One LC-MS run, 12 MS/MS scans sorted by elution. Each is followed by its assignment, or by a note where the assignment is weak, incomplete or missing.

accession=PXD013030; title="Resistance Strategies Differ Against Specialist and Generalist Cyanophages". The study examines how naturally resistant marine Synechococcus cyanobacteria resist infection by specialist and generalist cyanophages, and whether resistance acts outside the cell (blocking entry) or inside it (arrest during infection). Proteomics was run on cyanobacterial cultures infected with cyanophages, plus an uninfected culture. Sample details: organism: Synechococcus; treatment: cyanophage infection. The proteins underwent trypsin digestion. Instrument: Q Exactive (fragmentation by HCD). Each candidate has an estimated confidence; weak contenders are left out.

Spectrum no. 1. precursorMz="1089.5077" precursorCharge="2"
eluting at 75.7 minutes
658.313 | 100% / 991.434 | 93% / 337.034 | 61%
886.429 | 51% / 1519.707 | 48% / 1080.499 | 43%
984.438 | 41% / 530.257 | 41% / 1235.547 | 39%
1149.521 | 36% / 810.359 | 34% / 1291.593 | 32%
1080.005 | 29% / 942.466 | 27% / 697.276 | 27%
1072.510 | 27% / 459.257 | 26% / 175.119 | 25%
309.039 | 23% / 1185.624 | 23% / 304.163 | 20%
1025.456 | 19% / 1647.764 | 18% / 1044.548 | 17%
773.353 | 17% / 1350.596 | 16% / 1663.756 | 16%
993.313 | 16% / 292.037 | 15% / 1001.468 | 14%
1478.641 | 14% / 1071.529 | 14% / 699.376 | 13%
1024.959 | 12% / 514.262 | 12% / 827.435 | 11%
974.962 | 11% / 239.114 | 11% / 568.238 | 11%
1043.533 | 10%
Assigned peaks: {"175.119": "y1 +R", "304.163": "y2 +E", "530.257": "y4 +PE", "658.313": "y6 +GA", "773.353": "y7 +D", "886.429": "y8 +I", "1001.468": "y9 +D", "1072.510": "y10 +A", "1235.547": "y11 +Y", "1350.596": "y12 +D", "1478.641": "y13 +Q", "1025.456": "y18^2", "514.262": "b5", "984.438": "y9-NH3", "1080.499": "prec-H2O^2"}
Likeliest peptide: KGQAEK(cm)QDYADIDGAPEER - possible

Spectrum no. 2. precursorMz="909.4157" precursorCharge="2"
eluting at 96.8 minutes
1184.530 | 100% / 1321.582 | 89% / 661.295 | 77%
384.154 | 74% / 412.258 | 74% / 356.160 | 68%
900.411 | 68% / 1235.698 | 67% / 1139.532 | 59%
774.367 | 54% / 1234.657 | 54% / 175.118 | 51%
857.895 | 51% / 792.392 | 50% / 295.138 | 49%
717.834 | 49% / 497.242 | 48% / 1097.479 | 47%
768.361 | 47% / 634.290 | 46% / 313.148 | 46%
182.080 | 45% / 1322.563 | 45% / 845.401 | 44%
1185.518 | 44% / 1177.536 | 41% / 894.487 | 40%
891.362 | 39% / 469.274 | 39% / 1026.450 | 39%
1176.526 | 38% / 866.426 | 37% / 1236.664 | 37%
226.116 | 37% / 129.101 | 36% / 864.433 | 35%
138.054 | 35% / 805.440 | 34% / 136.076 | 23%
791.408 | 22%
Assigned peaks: {"175.118": "y1 +R", "768.361": "y7", "1026.450": "y9 +EE", "1097.479": "y10 +A", "1184.530": "y11 +S", "717.834": "y13^2 +LH", "384.154": "b2 +(cam)-YY", "497.242": "b3 +L", "634.290": "b4 +H", "1321.582": "b11", "661.295": "b11^2", "774.367": "b6-H2O", "356.160": "a2", "900.411": "prec-H2O^2", "136.076": "imm(Y)"}
Likeliest peptide: (cam)-YYLHSAEEAAEHNAR - likely

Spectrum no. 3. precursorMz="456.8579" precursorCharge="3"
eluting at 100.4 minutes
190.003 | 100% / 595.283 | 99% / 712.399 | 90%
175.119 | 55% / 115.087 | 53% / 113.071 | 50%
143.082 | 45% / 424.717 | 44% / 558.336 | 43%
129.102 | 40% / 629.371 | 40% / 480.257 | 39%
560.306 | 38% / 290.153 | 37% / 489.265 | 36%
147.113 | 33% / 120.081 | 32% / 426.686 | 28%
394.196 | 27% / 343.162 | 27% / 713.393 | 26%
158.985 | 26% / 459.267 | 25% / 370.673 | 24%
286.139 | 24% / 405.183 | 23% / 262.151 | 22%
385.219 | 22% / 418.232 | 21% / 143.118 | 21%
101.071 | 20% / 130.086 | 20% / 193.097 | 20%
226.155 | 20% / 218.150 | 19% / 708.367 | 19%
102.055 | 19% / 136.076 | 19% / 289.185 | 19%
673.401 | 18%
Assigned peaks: {"147.113": "y1 +K", "218.150": "y2 +A", "289.185": "y3 +A", "418.232": "y4 +E", "489.265": "y5 +A", "560.306": "y6 +A", "143.082": "b2 +AA", "343.162": "b4 +AE", "129.102": "y1-H2O", "130.086": "y1-NH3", "115.087": "a2", "102.055": "imm(E)"}
Likeliest peptide: AAAEAEAAAAAEAAK and an iron(III) ion in place of three protons (+52.911 Da), position not fixed by the fragments - probable

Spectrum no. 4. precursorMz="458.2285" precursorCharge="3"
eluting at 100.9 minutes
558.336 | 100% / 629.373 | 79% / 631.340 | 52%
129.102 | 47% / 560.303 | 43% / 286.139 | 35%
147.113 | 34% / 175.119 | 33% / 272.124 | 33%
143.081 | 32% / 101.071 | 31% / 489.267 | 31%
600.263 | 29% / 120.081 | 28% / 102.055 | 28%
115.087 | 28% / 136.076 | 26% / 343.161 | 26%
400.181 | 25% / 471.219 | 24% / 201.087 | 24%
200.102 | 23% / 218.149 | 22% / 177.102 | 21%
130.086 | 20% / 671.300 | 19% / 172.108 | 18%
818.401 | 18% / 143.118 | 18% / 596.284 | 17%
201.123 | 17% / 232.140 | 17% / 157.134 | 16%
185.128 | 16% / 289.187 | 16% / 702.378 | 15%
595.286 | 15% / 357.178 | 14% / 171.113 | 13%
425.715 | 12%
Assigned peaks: {"147.113": "y1 +K", "218.149": "y2 +A", "289.187": "y3 +A", "489.267": "y5 +AE", "560.303": "y6 +A", "631.340": "y7 +A", "702.378": "y8 +A", "200.102": "b2 +(cam)-AA", "400.181": "b4 +AE", "471.219": "b5 +A", "600.263": "b6 +E", "671.300": "b7 +A", "129.102": "y1-H2O", "130.086": "y1-NH3", "201.123": "y2-NH3", "101.071": "a1", "172.108": "a2", "272.124": "int AAE", "343.161": "int AAEA", "102.055": "imm(E)"}
Likeliest peptide: (cam)-AAAEAEAAAAAEAAK - likely

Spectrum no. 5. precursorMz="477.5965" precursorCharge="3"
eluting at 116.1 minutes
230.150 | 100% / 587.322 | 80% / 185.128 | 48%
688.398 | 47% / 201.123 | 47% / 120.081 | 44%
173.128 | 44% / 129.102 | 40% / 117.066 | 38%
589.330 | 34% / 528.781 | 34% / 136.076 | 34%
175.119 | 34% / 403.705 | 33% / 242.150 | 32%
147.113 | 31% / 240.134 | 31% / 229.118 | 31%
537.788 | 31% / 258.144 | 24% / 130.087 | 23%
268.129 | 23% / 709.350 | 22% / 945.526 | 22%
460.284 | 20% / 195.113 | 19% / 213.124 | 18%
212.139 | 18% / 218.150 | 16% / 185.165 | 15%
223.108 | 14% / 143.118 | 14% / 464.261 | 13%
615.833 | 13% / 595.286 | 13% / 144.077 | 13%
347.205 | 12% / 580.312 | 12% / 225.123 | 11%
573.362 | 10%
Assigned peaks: no assignments
Likeliest peptide: not identified

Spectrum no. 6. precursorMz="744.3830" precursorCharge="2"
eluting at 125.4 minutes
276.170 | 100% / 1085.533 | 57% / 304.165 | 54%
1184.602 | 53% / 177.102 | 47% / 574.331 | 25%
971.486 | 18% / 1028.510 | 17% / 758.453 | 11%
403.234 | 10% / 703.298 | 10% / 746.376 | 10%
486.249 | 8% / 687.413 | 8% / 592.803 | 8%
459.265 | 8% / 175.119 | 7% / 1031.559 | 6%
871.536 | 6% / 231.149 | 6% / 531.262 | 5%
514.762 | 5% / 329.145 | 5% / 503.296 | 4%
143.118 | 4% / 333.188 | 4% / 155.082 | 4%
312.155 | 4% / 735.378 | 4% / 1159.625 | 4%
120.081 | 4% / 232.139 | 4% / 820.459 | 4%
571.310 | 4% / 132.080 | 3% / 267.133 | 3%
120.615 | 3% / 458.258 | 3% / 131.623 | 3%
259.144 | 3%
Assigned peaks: no assignments
Likeliest peptide: no peptide assigned

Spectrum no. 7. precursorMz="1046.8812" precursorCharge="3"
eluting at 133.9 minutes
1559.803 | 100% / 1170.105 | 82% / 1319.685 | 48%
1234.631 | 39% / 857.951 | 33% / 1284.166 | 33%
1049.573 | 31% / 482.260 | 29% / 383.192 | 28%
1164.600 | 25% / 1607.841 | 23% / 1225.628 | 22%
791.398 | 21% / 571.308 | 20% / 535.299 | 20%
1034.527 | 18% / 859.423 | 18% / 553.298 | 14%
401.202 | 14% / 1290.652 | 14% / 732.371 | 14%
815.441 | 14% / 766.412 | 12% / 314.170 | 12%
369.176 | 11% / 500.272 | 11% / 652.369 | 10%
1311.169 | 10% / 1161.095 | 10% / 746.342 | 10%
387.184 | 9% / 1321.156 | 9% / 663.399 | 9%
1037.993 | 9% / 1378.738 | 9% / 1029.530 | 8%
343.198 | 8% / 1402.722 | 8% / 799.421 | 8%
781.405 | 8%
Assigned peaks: {"535.299": "y5", "663.399": "y6 +K", "1049.573": "y10", "314.170": "b3 +AIE", "401.202": "b4 +S", "500.272": "b5 +V", "571.308": "b6 +A", "799.421": "b8 +VE", "383.192": "b4-H2O", "482.260": "b5-H2O", "553.298": "b6-H2O", "652.369": "b7-H2O", "781.405": "b8-H2O", "343.198": "int ITQ"}
Likeliest peptide: AIESVAVEPSH(ox)SPVITQTINGETVKPGPHK - unlikely; alternatively AIESVAVEP(ox)SHSPVITQTINGETVKPGPHK - unlikely; alternatively AIESVAVEPSHSP(ox)VITQTINGETVKPGPHK - unlikely
Positional isomers that this scan does not fully resolve.

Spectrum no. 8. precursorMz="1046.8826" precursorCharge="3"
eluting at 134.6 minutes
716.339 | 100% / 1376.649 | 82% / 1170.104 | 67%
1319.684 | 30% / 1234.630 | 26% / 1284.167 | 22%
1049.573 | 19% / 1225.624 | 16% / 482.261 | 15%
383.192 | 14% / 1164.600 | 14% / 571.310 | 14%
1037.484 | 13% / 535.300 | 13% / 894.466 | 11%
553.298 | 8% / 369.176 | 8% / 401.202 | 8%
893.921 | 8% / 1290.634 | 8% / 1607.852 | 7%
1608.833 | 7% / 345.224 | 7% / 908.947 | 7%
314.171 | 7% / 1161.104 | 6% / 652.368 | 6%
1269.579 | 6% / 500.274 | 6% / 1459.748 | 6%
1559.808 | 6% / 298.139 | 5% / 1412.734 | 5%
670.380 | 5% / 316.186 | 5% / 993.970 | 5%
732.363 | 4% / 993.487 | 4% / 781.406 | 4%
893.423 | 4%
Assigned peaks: {"535.300": "y5", "1049.573": "y10", "314.171": "b3 +AIE", "401.202": "b4 +S", "500.274": "b5 +V", "571.310": "b6 +A", "670.380": "b7 +V", "383.192": "b4-H2O", "482.261": "b5-H2O", "553.298": "b6-H2O", "652.368": "b7-H2O", "781.406": "b8-H2O"}
Likeliest peptide: AIESVAVEPSH(ox)SPVITQTINGETVKPGPHK - unlikely; alternatively AIESVAVEP(ox)SHSPVITQTINGETVKPGPHK - unlikely; alternatively AIESVAVEPSHSP(ox)VITQTINGETVKPGPHK - unlikely
Positional isomers that this scan does not fully resolve.

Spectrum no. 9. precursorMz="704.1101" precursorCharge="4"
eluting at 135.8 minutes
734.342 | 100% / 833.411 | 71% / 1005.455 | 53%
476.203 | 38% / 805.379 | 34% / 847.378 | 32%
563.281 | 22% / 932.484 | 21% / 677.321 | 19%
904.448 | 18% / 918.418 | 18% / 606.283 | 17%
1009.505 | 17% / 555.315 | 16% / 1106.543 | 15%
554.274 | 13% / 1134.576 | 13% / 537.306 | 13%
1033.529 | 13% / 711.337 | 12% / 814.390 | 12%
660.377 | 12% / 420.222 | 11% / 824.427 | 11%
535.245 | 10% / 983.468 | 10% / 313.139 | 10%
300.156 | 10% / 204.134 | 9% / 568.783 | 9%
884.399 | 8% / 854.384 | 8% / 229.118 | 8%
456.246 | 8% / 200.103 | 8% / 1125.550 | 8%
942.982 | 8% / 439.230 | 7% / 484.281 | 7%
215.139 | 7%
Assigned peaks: {"204.134": "y2 +GK", "847.378": "y8", "918.418": "y9 +A", "1005.455": "y10 +S", "1125.550": "b11", "563.281": "b11^2", "439.230": "b4-H2O", "554.274": "b11-H2O^2", "300.156": "int IAD"}
Likeliest peptide: EQAKPIADSNAIAQVGTISAGNDEEVGK as its M+1 isotope - possible

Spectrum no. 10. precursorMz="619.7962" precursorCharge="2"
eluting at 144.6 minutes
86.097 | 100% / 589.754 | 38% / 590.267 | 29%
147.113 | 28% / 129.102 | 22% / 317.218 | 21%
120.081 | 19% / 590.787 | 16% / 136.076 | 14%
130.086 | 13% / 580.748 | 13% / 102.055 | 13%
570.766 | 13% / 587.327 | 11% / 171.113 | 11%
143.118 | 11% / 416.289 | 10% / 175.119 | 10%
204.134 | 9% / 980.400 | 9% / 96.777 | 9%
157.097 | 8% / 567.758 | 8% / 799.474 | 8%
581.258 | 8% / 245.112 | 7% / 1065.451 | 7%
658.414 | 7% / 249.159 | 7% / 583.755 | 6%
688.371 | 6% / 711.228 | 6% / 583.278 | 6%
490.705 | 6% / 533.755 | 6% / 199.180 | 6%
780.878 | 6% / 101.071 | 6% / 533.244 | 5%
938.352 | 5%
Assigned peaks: {"147.113": "y1 +K", "317.218": "y3 +GI", "416.289": "y4 +V", "658.414": "y6 +EI", "157.097": "b2 +VG", "130.086": "y1-NH3", "129.102": "a2", "143.118": "int GI-CO", "171.113": "int GI", "86.097": "imm(L/I)", "102.055": "imm(E)"}
Likeliest peptide: VGEEIEIVGIK with an iron(III) ion in place of three protons (+52.911 Da) (unlocalised) - probable

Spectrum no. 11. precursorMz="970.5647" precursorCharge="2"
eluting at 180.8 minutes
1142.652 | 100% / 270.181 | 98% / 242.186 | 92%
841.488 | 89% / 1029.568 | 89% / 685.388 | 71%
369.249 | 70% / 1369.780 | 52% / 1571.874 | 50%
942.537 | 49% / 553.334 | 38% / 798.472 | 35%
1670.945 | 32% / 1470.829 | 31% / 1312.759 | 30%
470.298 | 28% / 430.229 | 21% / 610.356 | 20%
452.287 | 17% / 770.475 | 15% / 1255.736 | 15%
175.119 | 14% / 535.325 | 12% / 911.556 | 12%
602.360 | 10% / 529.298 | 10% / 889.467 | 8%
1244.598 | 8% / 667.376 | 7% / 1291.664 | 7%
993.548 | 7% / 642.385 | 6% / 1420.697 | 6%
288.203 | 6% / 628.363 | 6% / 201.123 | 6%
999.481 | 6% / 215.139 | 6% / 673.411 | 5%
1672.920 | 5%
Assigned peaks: {"175.119": "y1 +R", "288.203": "y2 +I", "602.360": "y5 +SNL", "841.488": "y8 +PAA", "942.537": "y9 +T", "1029.568": "y10 +S", "1142.652": "y11 +L", "1255.736": "y12 +I", "1312.759": "y13 +G", "1369.780": "y14 +G", "1470.829": "y15 +T", "1571.874": "y16 +T", "1670.945": "y17 +V", "270.181": "b2 +(cam)-VI", "369.249": "b3 +V", "470.298": "b4 +T", "628.363": "b6 +TG", "685.388": "b7 +G", "798.472": "b8 +I", "911.556": "b9 +L", "452.287": "b4-H2O", "553.334": "b5-H2O", "610.356": "b6-H2O", "667.376": "b7-H2O", "242.186": "a2", "770.475": "a8", "201.123": "int VT"}
Likeliest peptide: (cam)-VIVTTGGILSTPAASNLIR - likely

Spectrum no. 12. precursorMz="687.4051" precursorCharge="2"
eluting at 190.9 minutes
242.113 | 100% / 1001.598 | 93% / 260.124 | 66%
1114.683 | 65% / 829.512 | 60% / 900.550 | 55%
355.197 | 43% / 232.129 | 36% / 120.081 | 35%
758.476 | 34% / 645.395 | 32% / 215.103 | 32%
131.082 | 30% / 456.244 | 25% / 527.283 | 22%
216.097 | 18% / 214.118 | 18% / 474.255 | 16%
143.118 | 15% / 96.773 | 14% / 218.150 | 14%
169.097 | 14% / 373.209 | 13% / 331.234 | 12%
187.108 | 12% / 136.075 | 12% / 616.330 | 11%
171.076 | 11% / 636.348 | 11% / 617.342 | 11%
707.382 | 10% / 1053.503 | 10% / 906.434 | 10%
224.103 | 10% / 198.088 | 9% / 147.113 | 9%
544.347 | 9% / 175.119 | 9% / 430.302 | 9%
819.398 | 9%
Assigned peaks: {"147.113": "y1 +K", "218.150": "y2 +A", "331.234": "y3 +L", "430.302": "y4 +V", "544.347": "y5 +N", "645.395": "y6 +T", "758.476": "y7 +I", "829.512": "y8 +A", "900.550": "y9 +A", "1001.598": "y10 +T", "1114.683": "y11 +L", "260.124": "b2 +(cam)-TT", "373.209": "b3 +L", "474.255": "b4 +T", "616.330": "b6 +AA", "242.113": "b2-H2O", "355.197": "b3-H2O", "456.244": "b4-H2O", "527.283": "b5-H2O", "131.082": "a1", "232.129": "a2", "198.088": "int TN-H2O", "214.118": "int NV", "216.097": "int TN"}
Likeliest peptide: (cam)-TTLTAAITNVLAK - likely